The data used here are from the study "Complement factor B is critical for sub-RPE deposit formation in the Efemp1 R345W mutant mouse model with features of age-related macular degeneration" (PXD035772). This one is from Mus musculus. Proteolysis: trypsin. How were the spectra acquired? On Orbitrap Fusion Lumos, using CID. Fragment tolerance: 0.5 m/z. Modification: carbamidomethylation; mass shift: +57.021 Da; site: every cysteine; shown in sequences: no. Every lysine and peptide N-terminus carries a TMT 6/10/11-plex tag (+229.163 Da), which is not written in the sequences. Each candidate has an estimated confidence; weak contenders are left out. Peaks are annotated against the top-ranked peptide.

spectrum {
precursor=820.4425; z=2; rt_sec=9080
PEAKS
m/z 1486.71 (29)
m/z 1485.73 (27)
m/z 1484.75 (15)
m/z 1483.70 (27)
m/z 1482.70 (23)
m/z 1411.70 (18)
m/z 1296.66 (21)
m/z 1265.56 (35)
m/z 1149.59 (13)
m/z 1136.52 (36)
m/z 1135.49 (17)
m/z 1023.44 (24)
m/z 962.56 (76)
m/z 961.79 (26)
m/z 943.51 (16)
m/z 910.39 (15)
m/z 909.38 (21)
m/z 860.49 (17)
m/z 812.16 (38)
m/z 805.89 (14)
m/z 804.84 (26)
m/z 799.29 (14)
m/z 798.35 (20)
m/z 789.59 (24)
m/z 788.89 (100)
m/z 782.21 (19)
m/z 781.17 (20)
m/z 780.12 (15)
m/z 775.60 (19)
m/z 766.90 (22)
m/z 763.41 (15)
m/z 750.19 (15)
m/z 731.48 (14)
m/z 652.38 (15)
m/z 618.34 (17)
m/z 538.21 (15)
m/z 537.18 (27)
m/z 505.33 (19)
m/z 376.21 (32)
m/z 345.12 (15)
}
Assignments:
345.12 b1
376.21 y1
505.33 y2
618.34 y3
652.38 b3
731.48 y4
781.17 b4
909.38 b5
910.39 b5 13C
1135.49 b7
Peptide matches:
* DFCEQLLEK, probability 99%
Formula: C67[13C]8H120N14[15N]2O22S
Theoretical neutral mass: 1638.8693 Da
Share of listed intensity explained: 19%
Cleavages seen: 7 of 8
Taxon: Mus musculus